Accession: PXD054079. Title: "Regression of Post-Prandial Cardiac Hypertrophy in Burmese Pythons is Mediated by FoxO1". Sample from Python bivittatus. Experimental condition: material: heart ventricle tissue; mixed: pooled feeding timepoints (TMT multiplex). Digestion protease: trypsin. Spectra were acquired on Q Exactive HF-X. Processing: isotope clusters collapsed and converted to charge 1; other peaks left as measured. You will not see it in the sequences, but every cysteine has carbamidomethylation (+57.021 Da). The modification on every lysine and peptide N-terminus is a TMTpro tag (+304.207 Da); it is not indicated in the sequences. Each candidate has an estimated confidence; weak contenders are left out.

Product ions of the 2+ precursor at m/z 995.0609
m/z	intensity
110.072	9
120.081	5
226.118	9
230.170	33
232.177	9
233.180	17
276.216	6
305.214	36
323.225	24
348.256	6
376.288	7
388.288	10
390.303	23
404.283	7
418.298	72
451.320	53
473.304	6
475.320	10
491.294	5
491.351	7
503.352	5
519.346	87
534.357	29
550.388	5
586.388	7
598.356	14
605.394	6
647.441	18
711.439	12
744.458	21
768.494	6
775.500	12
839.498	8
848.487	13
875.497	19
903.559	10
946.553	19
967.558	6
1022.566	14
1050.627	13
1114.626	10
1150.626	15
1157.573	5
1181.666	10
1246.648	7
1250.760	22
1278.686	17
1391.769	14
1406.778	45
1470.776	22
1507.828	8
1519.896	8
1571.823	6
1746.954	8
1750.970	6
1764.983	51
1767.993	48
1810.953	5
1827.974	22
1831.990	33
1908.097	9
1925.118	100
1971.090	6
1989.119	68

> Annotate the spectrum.
y1 +K = 451.320; y2 +M(+15.99) = 598.356; y3 +L = 711.439; y4 +Q = 839.498; y5 +Q = 967.558; y6 +F = 1114.626; y9 +PQM = 1470.776; y10 +T = 1571.823; b1 +L = 418.298; b2 +T = 519.346; b4 +PQ = 744.458; b5 +M = 875.497; b6 +F = 1022.566; b7 +Q = 1150.626; b8 +Q = 1278.686; b9 +L = 1391.769; y2-CH4SO = 534.357; y3-CH4SO = 647.441; y4-CH4SO = 775.500; y5-CH4SO = 903.559; y6-CH4SO = 1050.627; y7-CH4SO = 1181.666; y9-CH4SO = 1406.778; y10-CH4SO = 1507.828; a1 = 390.303; a2 = 491.351; prec = 1989.119; immonium F = 120.081; intact tag = 305.214

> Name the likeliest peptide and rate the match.
1. LTPQMFQQLM(+15.99)K - confident, 99%

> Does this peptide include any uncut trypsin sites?
No missed cleavages.

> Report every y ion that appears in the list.
y1, y2, y3, y4, y5, y6, y9 and y10.

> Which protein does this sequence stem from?
Eukaryotic translation initiation factor 4 gamma 1 isoform X1 (EIF4G1, A0A9F5MUZ6), residues 758 to 768.

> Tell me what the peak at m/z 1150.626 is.
Identity of m/z 1150.626: b7 - the first 7 residues (LTPQMFQ), charge 1+.